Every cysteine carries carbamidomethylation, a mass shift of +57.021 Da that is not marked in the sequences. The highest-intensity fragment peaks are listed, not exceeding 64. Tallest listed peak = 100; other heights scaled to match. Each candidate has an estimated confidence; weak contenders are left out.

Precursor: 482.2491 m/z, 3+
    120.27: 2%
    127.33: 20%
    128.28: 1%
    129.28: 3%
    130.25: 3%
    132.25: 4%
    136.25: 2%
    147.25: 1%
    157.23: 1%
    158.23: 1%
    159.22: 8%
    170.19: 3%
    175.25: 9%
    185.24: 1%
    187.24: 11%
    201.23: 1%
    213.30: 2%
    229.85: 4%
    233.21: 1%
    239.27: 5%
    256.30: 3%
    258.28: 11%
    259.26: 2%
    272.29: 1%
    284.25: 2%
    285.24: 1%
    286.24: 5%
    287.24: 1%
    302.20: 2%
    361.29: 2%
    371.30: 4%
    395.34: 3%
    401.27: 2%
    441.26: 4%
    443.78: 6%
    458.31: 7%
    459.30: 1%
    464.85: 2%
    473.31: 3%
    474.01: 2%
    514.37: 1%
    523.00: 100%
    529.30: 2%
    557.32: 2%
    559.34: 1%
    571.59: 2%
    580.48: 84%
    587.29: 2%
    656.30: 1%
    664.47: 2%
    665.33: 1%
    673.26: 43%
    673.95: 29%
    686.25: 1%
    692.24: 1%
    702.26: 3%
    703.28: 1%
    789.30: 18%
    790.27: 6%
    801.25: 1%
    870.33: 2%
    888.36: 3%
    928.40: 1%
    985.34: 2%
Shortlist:
1. VWDVRPYAPGER	99%
Modifications: none | Elemental formula: C66H97N19O18 | Share of listed intensity explained: 67% | Bonds covered: 8 of 11 | Source protein: U5 small nuclear ribonucleoprotein 40 kDa protein (Dmel\CG3436, Q9VPL0) | Measured neutral mass: 1443.725 Da
Peak identities: 136.25 imm Y, 159.22 imm W, 175.25 y1, 229.85 y4(2+), 258.28 a2, 395.34 y7(2+), 441.26 y4-NH3, 458.31 y4, 459.30 y4+i, 473.31 y8(2+), 523.00 y9(2+), 529.30 y5, 580.48 y10(2+), 664.47 y11-H2O(2+), 673.26 y11(2+), 789.30 y7, 790.27 y7+i

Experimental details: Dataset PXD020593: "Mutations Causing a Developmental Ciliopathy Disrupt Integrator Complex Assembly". Species listed for the study: Drosophila melanogaster and Homo sapiens. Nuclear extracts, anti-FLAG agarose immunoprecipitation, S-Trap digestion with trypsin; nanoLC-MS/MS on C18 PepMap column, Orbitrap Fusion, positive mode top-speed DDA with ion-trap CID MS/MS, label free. Recorded for this sample: strain: S2. The proteins underwent trypsin digestion. Instrument of acquisition: Orbitrap Fusion. Fragment tolerance: 0.5 m/z.